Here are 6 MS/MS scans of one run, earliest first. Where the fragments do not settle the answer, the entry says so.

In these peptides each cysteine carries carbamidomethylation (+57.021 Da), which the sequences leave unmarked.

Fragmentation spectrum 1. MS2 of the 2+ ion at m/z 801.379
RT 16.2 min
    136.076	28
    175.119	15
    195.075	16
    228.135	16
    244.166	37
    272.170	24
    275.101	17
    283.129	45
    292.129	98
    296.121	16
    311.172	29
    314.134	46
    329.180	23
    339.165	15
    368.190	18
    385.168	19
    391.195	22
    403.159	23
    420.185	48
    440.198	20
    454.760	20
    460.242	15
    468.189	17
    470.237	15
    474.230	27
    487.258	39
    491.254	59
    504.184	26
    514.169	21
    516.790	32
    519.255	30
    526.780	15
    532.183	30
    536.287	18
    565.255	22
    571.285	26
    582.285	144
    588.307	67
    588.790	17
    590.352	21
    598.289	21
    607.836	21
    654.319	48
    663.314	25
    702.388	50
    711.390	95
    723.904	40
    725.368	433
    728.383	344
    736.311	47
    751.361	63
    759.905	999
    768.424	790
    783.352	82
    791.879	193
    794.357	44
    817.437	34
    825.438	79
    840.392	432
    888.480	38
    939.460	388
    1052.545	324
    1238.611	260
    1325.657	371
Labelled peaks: y6+ = 725.37; y7+ = 840.39; y8+ = 939.46; y11+ = 1325.66; y9+ = 1052.55; y10+ = 1238.61; p-H2O++ = 791.88; y5+ = 588.31; y11-H2O++ = 654.32; y4+ = 487.26; b4-NH3+ = 532.18; y5-NH3+ = 571.29; y2+ = 272.17; y9++ = 526.78; y8++ = 470.24; y1+ = 175.12
Assignment: QM[+15.9949]SWLVDHTTNPR via the M+1 peak
Conf.: 0.98
Next best: n/a
Modifications: oxidation on M2 | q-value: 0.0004 | Protein match: glucose-1-phosphate adenylyltransferase (PPAR00522_LOCUS6179, A0A6U0V060) | Location: 191-203

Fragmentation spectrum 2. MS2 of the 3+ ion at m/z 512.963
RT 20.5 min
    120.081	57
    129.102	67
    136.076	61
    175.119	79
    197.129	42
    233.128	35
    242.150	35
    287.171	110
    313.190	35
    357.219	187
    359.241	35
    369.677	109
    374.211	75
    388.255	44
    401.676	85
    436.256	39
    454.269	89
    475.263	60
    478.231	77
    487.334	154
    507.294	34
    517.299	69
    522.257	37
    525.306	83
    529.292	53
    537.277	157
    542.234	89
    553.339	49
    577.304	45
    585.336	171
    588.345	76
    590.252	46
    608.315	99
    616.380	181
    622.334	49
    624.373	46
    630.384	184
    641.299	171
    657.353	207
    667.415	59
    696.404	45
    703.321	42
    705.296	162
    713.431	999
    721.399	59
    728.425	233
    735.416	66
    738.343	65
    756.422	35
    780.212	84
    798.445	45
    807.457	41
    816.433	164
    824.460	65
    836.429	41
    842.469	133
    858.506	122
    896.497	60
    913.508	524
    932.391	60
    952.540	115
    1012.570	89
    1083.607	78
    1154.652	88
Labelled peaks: none made
Assignment: no reliable match

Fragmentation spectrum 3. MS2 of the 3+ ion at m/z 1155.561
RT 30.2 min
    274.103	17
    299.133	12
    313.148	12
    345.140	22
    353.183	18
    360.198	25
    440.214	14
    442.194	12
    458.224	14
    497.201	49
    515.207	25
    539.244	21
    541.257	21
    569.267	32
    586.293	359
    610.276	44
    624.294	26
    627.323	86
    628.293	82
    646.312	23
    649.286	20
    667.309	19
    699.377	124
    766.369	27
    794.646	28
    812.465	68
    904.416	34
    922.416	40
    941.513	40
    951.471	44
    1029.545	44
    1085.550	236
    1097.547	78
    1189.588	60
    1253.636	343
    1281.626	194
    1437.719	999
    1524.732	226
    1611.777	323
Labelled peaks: y14+ = 1437.72; y5+ = 586.29; y12+ = 1253.64; y16+ = 1611.78; y10+ = 1085.55; y26++ = 1281.63; y6+ = 699.38; y12++ = 627.32; b7-H2O+ = 628.29; y22++ = 1097.55; y7+ = 812.47; y24++ = 1189.59; y8+ = 941.51; y5-NH3+ = 569.27; b6-H2O+ = 515.21; y3+ = 360.20; b7+ = 646.31; b4+ = 345.14; internal PSAP = 353.18; b3+ = 274.10; internal PSAPS = 440.21; internal PSVSS = 458.22; internal SPAG = 313.15; internal PAGSE = 442.19
Assignment: SDAASTLPSAPSPSPN[+0.9840]SPSVSSPSPAGSEILPEGQR via the M+2 peak
Conf.: 0.75
Next best: SDAASTLPSAPSPSPNSPSVSSPSPAGSEILPEGQR via the M+3 peak (confidence 0.15)
Protein match: Uncharacterized protein (PPAR00522_LOCUS13961, A0A7S0YJ41) | Location: 245-280

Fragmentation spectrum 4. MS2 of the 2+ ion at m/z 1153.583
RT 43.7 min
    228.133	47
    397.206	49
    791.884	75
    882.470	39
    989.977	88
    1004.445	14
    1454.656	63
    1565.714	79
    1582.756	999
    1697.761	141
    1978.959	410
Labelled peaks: y13+ = 1582.76; y17+ = 1978.96; y14+ = 1697.76; y17++ = 989.98; y13-NH3+ = 1565.71; y13++ = 791.88; internal PALD = 397.21; b3+ = 228.13; y7+ = 882.47
Assignment: GVAVPALDPSSNWEFRPTSFK via the M+1 peak
Conf.: 0.90
Next best: n/a
Modifications: none | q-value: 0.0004 | Protein match: H(+)-transporting two-sector ATPase (PPAR00522_LOCUS7494, A0A6U0VAK8) | Location: 112-132

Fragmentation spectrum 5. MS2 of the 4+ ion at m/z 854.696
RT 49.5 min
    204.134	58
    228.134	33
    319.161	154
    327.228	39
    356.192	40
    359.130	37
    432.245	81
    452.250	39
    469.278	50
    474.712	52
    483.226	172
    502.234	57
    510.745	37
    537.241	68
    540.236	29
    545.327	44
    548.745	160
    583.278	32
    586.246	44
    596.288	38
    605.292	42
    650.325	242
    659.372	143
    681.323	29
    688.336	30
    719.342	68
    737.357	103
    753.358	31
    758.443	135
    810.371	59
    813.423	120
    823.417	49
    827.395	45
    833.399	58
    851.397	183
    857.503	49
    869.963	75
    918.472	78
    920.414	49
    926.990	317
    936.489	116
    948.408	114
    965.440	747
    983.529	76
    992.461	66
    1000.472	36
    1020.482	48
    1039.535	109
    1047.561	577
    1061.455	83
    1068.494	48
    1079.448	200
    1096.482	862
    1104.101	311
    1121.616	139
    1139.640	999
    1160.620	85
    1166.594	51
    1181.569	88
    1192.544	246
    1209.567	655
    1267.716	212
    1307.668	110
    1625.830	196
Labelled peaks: y11+ = 1139.64; b10+ = 1096.48; b9+ = 965.44; b11+ = 1209.57; y20++ = 1047.56; y17++ = 926.99; y21++ = 1104.10; b11-NH3+ = 1192.54; b6+ = 650.33; b10-NH3+ = 1079.45; y15+ = 1625.83; b8+ = 851.40; b9++ = 483.23; b10++ = 548.75; y3+ = 319.16; y6+ = 659.37; y7+ = 758.44; y15++ = 813.42; b9-NH3+ = 948.41; b7+ = 737.36; a11+ = 1181.57; y4+ = 432.25; y17-NH3++ = 918.47; y18++ = 983.53; y16++ = 869.96; b7-H2O+ = 719.34; b5+ = 537.24; y2+ = 204.13; b8-H2O+ = 833.40; b9-NH3++ = 474.71; y8+ = 857.50; a10+ = 1068.49; y5+ = 545.33; b11++ = 605.29; internal GAIN = 356.19; b11-H2O++ = 596.29; internal NI = 228.13; b10-NH3++ = 540.24
Assignment: GHLDNISNNMLIGAINIDNEKPNAVVNLLN[+0.9840]GK
Conf.: 0.98
Next best: n/a
Modifications: deamidation on N30 | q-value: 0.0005

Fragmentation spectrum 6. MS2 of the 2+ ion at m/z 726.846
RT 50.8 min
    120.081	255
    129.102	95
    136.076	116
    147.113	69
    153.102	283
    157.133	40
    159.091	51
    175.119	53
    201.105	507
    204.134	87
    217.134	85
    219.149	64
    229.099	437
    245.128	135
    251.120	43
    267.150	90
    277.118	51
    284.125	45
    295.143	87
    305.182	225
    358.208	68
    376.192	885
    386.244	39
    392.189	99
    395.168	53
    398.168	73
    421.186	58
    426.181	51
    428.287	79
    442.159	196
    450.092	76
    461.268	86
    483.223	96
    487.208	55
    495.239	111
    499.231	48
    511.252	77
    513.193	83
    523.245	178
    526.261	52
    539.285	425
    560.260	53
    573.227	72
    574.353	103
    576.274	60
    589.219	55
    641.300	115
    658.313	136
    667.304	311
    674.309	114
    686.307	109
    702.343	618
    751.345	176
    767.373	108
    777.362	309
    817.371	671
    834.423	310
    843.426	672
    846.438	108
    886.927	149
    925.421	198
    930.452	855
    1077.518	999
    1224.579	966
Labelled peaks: y9+ = 1077.52; y10+ = 1224.58; y8+ = 930.45; y7+ = 817.37; y6+ = 702.34; a2+ = 201.11; b2+ = 229.10; y5+ = 539.29; F immonium = 120.08; y3+ = 305.18; internal DYY = 442.16; b4+ = 523.25; b6+ = 751.35; Y immonium = 136.08; a4+ = 495.24; y1-H2O+ = 129.10; internal FF-CO = 267.15; y2+ = 204.13; internal FF = 295.14; internal DYYA = 513.19; internal YYA = 398.17; y1+ = 147.11; y4-H2O+ = 358.21; internal MFF = 426.18
Assignment: PMFFLDYYATGK
Conf.: 0.99
Next best: n/a
Modifications: none | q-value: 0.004 | Protein match: Phosphoribosylformylglycinamidine cyclo-ligase (PPAR00522_LOCUS17058, A0A7S0VJZ2) | Location: 123-134

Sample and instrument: In terms of species, the sample is from Polytomella sp. SAG 198.80. Conditions of this sample: strain: SAG 198.80; material: cells; medium: HBP medium with butyrate (1 gC/L); time: exponential growth phase. The proteins underwent trypsin digestion. The instrument in this experiment was Q Exactive HF.